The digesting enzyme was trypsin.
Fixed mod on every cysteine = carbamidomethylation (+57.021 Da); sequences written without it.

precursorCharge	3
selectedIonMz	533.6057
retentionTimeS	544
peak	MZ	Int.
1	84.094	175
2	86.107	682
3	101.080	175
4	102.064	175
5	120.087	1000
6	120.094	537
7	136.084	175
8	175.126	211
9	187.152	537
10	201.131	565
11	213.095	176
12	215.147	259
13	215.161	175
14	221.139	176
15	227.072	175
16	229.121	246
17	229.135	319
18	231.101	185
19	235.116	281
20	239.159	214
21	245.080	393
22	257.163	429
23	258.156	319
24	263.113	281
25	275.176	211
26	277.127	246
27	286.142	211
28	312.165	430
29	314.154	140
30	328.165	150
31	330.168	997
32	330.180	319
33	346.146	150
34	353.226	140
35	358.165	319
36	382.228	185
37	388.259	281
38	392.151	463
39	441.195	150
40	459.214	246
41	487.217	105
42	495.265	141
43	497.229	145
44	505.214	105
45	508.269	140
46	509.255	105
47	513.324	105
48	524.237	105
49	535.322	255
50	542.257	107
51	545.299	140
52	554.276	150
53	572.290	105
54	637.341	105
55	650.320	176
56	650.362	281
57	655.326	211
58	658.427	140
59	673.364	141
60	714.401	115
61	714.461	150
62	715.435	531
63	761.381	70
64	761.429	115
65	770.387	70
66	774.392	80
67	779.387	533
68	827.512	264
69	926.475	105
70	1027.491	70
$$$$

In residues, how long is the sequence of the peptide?
13 amino acid residues.

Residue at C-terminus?
Lysine (K)

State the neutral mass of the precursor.
1597.795 Da, calculated as (m/z − 1.00728) × 3.

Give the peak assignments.
275.176 (y2) | 388.259 (y3) | 535.322 (y4) | 650.362 (y5) | 779.387 (y6) | 926.475 (y7) | 1027.491 (y8) | 330.168 (b3) | 572.290 (b5) | 257.163 (y2-H2O) | 761.381 (y6-H2O) | 554.276 (b5-H2O) | 655.326 (b6-H2O)

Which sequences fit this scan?
1. TLDLETFEDFIQK, 99%

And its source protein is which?
tRNA (guanine-N(7)-)-methyltransferase (trmB, A0AAE7P7W1, Helicobacter pylori), residues 104 to 116.

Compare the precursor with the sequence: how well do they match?
The m/z should be 533.6031 in theory, so the error is +4.8 ppm.

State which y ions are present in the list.
y2, y3, y4, y5, y6, y7 and y8.